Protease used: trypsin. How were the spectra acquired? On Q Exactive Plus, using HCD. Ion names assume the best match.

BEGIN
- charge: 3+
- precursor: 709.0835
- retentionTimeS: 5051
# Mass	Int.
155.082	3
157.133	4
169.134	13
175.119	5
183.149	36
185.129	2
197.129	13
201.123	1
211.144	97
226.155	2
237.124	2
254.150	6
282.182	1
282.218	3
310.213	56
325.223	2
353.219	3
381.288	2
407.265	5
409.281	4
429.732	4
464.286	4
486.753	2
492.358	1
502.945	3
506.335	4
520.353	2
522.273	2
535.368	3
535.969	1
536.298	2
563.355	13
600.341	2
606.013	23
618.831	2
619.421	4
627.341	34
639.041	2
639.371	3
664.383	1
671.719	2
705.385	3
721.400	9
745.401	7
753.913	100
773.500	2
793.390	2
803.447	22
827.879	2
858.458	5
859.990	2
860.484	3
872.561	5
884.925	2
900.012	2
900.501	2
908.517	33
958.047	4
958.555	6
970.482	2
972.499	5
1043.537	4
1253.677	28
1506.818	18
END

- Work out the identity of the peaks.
  y14++ (753.913) | b2+ (211.144) | b3+ (310.213) | a2+ (183.149) | y11++ (627.341) | y17++ (908.517) | y11+ (1253.677) | y17+++ (606.013) | y15++ (803.447) | y14+ (1506.818) | PV internal (197.129) | PV-CO internal (169.134) | PIVPGV internal (563.355) | y6+ (721.400) | y14-NH3++ (745.401) | y18++ isotope (958.555) | VPG internal (254.150) | b4+ (407.265) | y1+ (175.119) | b9+ (872.561) | y8+ (972.499) | y7+ (858.458) | PIVPG internal (464.286) | PVPIV internal (506.335) | b6+ (619.421) | y18++ (958.047) | y7++ (429.732) | LA-CO internal (157.133) | VPIV internal (409.281) | y9+ (1043.537) | a3+ (282.218) | y16++ isotope (860.484) | VPGV internal (353.219) | PG internal (155.082) | y13++ (705.385) | LA internal (185.129) | y11-NH3++ (618.831) | b5+ (520.353) | y16++ (859.990) | y8++ (486.753) | y9++ (522.273) | a5+ (492.358) | y5+ (664.383) | PLA internal (282.182)

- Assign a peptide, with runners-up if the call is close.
  IPVPIVPGVPLANHGNYIVR, 0.99